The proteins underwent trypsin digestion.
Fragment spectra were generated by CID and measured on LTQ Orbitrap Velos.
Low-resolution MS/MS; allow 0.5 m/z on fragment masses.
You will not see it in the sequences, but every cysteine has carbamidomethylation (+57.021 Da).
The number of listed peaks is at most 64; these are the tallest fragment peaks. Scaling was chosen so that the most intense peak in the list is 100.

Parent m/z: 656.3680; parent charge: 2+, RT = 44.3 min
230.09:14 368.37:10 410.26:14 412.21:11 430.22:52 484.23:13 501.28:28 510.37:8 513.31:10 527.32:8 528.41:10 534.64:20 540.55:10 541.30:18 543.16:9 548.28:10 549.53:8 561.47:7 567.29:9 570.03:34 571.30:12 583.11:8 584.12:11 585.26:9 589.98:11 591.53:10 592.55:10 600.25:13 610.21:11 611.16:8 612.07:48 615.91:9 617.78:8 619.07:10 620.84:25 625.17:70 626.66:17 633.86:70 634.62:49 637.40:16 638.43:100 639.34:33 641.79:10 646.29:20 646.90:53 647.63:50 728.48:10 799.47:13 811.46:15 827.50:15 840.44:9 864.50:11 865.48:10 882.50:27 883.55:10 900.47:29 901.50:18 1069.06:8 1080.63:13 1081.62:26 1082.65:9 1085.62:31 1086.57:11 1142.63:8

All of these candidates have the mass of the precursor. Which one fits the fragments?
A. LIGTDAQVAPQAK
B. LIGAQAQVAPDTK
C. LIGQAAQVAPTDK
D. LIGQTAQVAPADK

D

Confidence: 99%
Labelled peaks:
412.21	b4+
430.22	y4+
484.23	y5-NH3+
501.28	y5+
513.31	b5+
567.29	b6-NH3+
600.25	y6+
646.90	p-H2O++
728.48	y7+
799.47	y8+
811.46	b8+
864.50	b9-H2O+
882.50	b9+
883.55	b9+ M+1
900.47	y9+
901.50	y9+ M+1
1085.62	y11+
1086.57	y11+ M+1